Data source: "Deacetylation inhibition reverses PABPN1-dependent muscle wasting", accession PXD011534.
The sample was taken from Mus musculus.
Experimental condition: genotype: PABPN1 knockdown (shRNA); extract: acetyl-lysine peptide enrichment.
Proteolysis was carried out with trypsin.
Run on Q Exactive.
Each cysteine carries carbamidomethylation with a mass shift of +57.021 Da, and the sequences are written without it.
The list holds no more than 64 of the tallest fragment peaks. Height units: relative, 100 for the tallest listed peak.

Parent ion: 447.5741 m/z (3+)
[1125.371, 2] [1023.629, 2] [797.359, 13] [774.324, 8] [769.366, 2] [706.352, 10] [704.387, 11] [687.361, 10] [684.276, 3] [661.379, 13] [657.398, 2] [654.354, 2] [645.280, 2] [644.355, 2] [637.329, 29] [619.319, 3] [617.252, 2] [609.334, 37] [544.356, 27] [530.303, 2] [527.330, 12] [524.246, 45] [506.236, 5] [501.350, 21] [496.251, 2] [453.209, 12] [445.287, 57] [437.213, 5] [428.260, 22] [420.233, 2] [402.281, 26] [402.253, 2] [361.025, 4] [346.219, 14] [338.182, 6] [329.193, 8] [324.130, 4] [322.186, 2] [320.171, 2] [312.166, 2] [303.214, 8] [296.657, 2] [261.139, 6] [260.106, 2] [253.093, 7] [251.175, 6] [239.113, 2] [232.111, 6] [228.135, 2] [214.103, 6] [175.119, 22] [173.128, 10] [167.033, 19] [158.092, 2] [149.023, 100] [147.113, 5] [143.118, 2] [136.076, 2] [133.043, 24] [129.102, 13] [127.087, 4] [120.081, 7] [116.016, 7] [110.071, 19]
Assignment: SLHDALCVVK(carb)R
Probability: 90%
Modifications: carbamylation on K10
Formula: C56H97N19O17S
Bonds covered: 8 of 10
Neutral mass: 1339.700 Da
Marked peaks: {"immonium H": 110.071, "immonium C(cam)": 133.043, "y1-NH3+": 158.092, "a2+": 173.128, "y1+": 175.119, "int(CV-CO)": 232.111, "int(HD)": 253.093, "int(CV)": 260.106, "b3-H2O+": 320.171, "int(HDA)": 324.130, "y2-NH3+": 329.193, "b3+": 338.182, "y2+": 346.219, "y3-NH3+": 428.260, "int(LHDA)": 437.213, "y3+": 445.287, "b4+": 453.209, "a5+": 496.251, "b5-H2O+": 506.236, "b5+": 524.246, "y4-NH3+": 527.330, "y4+": 544.356, "a6+": 609.334, "b6-H2O+": 619.319, "b6+": 637.329, "y5-NH3+": 687.361, "y5+": 704.387, "a7+": 769.366, "b7+": 797.359}